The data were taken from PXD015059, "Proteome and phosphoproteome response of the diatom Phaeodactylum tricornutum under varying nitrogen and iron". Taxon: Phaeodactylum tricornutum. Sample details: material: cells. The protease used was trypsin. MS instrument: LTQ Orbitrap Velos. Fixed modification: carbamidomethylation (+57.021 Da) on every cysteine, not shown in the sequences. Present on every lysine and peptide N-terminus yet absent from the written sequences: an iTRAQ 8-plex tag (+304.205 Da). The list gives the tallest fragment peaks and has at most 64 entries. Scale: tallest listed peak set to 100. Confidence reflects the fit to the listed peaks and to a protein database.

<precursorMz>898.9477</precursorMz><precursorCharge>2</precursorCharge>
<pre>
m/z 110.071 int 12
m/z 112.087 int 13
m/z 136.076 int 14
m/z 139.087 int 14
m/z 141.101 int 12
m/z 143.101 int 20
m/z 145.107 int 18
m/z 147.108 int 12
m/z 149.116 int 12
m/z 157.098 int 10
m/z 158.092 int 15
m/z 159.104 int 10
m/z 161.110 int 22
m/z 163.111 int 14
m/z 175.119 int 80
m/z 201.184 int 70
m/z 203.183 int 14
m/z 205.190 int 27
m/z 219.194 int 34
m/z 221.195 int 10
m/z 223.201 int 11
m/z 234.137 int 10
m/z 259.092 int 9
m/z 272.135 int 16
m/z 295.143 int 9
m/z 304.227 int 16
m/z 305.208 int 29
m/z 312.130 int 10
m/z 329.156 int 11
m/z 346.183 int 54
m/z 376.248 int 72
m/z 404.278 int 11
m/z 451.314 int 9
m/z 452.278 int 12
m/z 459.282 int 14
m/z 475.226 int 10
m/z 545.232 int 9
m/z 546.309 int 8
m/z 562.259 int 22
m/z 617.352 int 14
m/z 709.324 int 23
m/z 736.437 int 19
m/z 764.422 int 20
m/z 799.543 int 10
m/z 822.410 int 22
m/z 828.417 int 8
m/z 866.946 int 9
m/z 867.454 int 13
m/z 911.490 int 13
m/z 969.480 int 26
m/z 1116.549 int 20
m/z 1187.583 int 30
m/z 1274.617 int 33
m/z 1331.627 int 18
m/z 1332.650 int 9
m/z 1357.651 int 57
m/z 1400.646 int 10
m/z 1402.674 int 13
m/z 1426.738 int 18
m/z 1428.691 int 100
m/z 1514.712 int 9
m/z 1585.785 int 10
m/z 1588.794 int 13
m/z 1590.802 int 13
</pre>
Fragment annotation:
- immonium R-NH3, 112.087
- y1-NH3, 158.092
- y1, 175.119
- y2-NH3, 272.135
- y3-NH3, 329.156
- y3, 346.183
- b1, 376.248
- y4, 475.226
- y5-NH3, 545.232
- y5, 562.259
- b4-CH4SO, 617.352
- y6, 709.324
- b5-CH4SO, 764.422
- y7, 822.410
- b5, 828.417
- p-CH4SO²⁺, 866.946
- p-CH4SO²⁺ iso1, 867.454
- b6-CH4SO, 911.490
- y8, 969.480
- y9, 1116.549
- y10, 1187.583
- y11, 1274.617
- y12-CH4SO, 1357.651
ID: AM[Oxidation]SAFFLFSQ[Deamidated]GNR [98%]
Molecular formula: C74[13C]7H121N20[15N]O23S | Calculated monoisotopic mass: 1795.8870 Da | Taxon: Phaeodactylum tricornutum | Measured neutral mass: 1795.881 Da | Order not fixed by the main ion series: G11-N12